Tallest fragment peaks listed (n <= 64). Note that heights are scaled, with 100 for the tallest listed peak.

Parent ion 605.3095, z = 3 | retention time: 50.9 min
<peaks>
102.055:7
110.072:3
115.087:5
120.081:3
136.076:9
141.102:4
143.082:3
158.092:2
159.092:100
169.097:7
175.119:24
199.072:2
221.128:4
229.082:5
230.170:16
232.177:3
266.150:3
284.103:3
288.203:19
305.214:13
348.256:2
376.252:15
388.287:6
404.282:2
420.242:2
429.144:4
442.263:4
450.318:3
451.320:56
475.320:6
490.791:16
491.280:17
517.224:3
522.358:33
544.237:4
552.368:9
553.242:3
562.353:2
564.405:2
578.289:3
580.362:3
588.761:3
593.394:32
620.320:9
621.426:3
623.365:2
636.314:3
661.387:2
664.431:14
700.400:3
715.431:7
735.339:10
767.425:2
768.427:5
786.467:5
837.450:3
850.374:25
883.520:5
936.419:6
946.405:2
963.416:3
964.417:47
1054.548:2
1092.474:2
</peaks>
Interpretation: [+304.2071]-ADEDDNWAAAK[+304.2071] - 0.99
Modified residues: a TMTpro tag on the N-terminus and a TMTpro tag on K11
Calculated mass: 1812.9139 Da
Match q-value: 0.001
Residues the ladder does not order: none
Peak assignments:
| m/z | ion |
|---|---|
| 102.06 | imm. E |
| 115.09 | int AA-CO |
| 143.08 | int AA |
| 159.09 | imm. W |
| 305.21 | cleaved tag |
| 348.26 | a1+ |
| 376.25 | b1+ |
| 451.32 | y1+ |
| 491.28 | b2+ |
| 522.36 | y2+ |
| 593.39 | y3+ |
| 620.32 | b3+ |
| 664.43 | y4+ |
| 850.37 | b5+ |
| 936.42 | a6+ |
| 946.41 | b6-H2O+ |
| 964.42 | b6+ |

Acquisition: Species sampled: Arabidopsis thaliana. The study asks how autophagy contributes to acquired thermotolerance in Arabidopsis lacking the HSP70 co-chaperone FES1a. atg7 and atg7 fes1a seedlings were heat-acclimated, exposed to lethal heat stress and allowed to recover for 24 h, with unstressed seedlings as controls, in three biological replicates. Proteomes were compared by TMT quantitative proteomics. Sample details: material: seedlings; medium: MS solid medium. The sample was digested using trypsin. Mass spectrometer Q Exactive HF, fragmentation HCD.